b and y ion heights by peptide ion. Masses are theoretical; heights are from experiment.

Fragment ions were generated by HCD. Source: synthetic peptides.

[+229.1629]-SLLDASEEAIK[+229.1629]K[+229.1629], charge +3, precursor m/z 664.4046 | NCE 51
317.20	100	b1
376.28	44	y1
430.29	54	b2
459.33	2	y4²⁺
543.37	25	b3
658.40	89	b4
729.43	18	b5
733.53	8	y2
816.47	13	b6
846.62	2	y3
945.51	13	b7
1074.55	15	b8
1145.59	6	b9

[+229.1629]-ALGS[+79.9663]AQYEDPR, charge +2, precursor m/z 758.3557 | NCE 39
175.12	27	y1
272.17	100	y2
301.21	14	b1
414.29	8	b2
471.31	5	b3

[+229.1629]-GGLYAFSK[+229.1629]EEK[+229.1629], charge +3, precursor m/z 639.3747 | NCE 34
287.19	32	b1
344.21	41	b2
376.28	100	y1
457.30	81	b3
496.31	30	y4²⁺
505.32	58	y2
539.83	40	y5²⁺
613.36	41	y6²⁺
620.36	82	b4
634.36	86	y3
641.88	28	b8²⁺
648.88	51	y7²⁺
691.40	68	b5
706.40	29	b9²⁺
730.41	27	y8²⁺
770.92	32	b10²⁺
786.96	9	y9²⁺
815.47	18	y10²⁺
838.47	26	b6
991.62	8	y4
1078.65	13	y5
1225.72	6	y6

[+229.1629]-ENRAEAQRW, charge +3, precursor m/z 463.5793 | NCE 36
205.10	26	y1
315.18	51	b3²⁺
345.17	13	y5²⁺
350.70	12	b4²⁺
359.21	91	b1
361.20	16	y2
415.22	90	b5²⁺
450.74	56	b6²⁺
473.26	48	b2
489.26	38	y3
514.77	87	b7²⁺
515.76	77	y8²⁺
560.29	100	y4
689.34	83	y5
760.37	72	y6

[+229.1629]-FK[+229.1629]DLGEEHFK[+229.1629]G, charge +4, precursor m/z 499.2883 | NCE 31
290.69	1	y3²⁺
359.22	27	y4²⁺
367.75	2	b2²⁺
423.74	21	y5²⁺
425.27	26	b3²⁺
433.30	59	y2
472.26	68	b8³⁺
481.81	5	b4²⁺
510.32	11	b5²⁺
516.77	2	y7²⁺
521.29	14	b9³⁺
539.97	2	y10³⁺
573.31	11	y8²⁺
574.84	65	b6²⁺
580.37	64	y3
639.36	100	b7²⁺
640.37	21	b10³⁺
707.89	15	b8²⁺
717.42	3	y4

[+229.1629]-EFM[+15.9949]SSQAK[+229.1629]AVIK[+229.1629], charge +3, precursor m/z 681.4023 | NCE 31
359.21	100	b1
376.28	100	y1
489.36	100	y2
544.38	50	y6²⁺
588.43	50	y3
651.93	50	y8²⁺
659.47	50	y4
692.37	50	b8²⁺
727.89	50	b9²⁺
777.42	100	b10²⁺
842.50	50	y11²⁺

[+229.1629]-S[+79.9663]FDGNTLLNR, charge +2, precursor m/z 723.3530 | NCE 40
175.12	100	y1
289.16	19	y2
397.17	23	b1
402.25	17	y3
515.33	19	y4
616.38	10	y5
659.26	14	b3
716.29	4	b4
787.44	94	y7
830.33	7	b5
902.47	16	y8
1049.54	10	y9